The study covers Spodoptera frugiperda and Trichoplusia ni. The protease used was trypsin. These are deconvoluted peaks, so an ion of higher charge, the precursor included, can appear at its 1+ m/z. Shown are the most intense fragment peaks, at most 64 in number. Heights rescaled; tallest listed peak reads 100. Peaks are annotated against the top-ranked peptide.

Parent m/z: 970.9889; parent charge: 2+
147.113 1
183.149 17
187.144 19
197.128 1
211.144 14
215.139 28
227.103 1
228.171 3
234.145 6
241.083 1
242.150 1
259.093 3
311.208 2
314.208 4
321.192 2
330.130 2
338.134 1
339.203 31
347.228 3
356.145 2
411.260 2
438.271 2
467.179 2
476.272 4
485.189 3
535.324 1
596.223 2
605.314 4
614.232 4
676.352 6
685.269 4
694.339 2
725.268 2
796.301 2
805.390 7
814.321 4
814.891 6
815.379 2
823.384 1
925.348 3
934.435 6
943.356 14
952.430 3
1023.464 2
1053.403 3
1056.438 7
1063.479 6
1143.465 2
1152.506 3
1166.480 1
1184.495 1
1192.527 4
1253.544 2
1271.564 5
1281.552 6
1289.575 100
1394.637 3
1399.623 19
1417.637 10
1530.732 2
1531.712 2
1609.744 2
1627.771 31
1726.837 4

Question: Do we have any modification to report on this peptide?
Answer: No modifications to list.

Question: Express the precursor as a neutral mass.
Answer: Multiplying (m/z − 1.00728) by 2 gives a neutral mass of 1939.963 Da.

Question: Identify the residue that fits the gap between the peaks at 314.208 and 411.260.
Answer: The interval measures 97.052 and matches proline (P), residue mass 97.053.

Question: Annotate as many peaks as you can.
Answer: y1 +K = 147.113, y2 +S = 234.145, y3 +I = 347.228, y4 +E = 476.272, y5 +E = 605.314, y6 +A = 676.352, y7 +E = 805.390, y8 +E = 934.435, y9 +E = 1063.479, y10 +E = 1192.527, y11 +P = 1289.575, y12 +Q = 1417.637, y14 +PI = 1627.771, y15 +V = 1726.837, b2 +TL = 215.139, b3 +V = 314.208, b4 +P = 411.260, y11-H2O = 1271.564, y12-H2O = 1399.623, b2-H2O = 197.128, a2 = 187.144, PI-CO internal = 183.149, PI internal = 211.144, PE internal = 227.103, EE-H2O internal = 241.083, IQ internal = 242.150, EE internal = 259.093, EEA internal = 330.130, PEE-H2O internal = 338.134, PIQ internal = 339.203, PEE internal = 356.145, VPIQ internal = 438.271, PEEE internal = 485.189, PEEEE internal = 614.232, PEEEEA internal = 685.269, PIQPEE internal = 694.339

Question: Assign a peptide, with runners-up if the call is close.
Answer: TLVPIQPEEEEAEEISK
ID confidence: very strong
Runners-up: none close